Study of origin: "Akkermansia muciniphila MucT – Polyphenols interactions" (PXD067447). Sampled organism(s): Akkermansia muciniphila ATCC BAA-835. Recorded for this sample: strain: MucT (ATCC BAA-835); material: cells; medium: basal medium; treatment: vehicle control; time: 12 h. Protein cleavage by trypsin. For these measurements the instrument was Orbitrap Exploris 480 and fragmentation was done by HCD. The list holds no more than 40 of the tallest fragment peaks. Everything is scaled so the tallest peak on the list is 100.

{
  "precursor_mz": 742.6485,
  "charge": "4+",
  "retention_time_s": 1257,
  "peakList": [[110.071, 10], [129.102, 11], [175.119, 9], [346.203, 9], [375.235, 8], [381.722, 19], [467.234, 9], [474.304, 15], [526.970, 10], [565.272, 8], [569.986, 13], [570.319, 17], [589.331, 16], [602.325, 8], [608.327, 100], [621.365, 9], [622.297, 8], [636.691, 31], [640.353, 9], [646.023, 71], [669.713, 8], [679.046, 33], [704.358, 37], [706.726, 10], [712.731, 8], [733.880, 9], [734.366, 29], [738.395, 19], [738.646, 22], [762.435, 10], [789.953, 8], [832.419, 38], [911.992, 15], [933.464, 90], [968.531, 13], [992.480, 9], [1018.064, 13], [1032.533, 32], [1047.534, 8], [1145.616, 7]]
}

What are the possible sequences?
RVHGGALALTHKSLHEDIVTQDDVSIR
Assignment confidence: 99%

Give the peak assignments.
110.071  immonium H
175.119  y(1)
346.203  b(7)(2+)
375.235  y(3)
381.722  b(8)(2+)
467.234  y(8)(2+)
474.304  y(4)
526.970  b(15)(3+)
569.986  b(16)(3+)
570.319  b(16)(3+) 13C
589.331  y(5)
608.327  b(17)(3+)
621.365  b(12)(2+)
646.023  b(18)(3+)
679.046  b(19)(3+)
704.358  y(6)
712.731  b(20)(3+)
738.395  precursor-17(4+)
738.646  precursor-17(4+) 13C
762.435  b(8)
789.953  b(15)(2+)
832.419  y(7)
911.992  b(17)(2+)
933.464  y(8)
968.531  b(18)(2+)
1018.064  b(19)(2+)
1032.533  y(9)
1145.616  y(10)

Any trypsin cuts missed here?
Yes; the enzyme missed 2, after R1 and K12.

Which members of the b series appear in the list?
b7, b8, b12, b15, b16, b17, b18, b19 and b20.

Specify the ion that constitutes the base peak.
Assignment for m/z 608.327: b(17)(3+), i.e. the first 17 residues (RVHGGALALTHKSLHED), charge 3+.